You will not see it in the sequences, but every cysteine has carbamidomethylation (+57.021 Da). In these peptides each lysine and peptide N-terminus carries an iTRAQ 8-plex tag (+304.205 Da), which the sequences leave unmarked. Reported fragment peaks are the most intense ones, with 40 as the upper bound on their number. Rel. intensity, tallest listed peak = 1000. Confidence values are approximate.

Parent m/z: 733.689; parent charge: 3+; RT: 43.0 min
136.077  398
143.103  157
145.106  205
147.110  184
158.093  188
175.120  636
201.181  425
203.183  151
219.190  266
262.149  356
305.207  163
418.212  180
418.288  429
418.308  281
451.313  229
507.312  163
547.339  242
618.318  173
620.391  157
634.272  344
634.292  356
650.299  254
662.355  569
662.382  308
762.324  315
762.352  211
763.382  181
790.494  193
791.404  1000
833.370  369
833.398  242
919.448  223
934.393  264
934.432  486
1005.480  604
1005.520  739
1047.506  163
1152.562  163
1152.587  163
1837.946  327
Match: LEDEVDFLTAQSEQDR, 0.99
Modified residues: only the fixed ones
Chemical formula: C86[13C]7H147N24[15N]O36
Intensity explained: 43%
Cleavages seen: 11 of 15
Precursor neutral mass: 2198.045 Da
Residues the ladder does not order: L1-E2, V5-D6, S12-E13, Q14-D15
Fragment ions: y1-NH3 at 158.093, y1 at 175.120, y3 at 418.212, b2 at 547.339, y5 at 634.272, b3 at 662.355, y6 at 762.324, b4 at 791.404, y7 at 833.370, y8 at 934.432, b6 at 1005.520, y9 at 1047.506, b7 at 1152.562

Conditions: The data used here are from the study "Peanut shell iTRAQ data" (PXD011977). Organism of origin: Arachis hypogaea. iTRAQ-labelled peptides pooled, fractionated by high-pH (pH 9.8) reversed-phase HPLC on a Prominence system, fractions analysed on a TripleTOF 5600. Sample conditions: run type: fraction series; material: shell; extract: high-pH reversed-phase peptide fraction; itraq channels: mixed treatment conditions. Proteolysis: trypsin. The instrument used was TripleTOF 5600.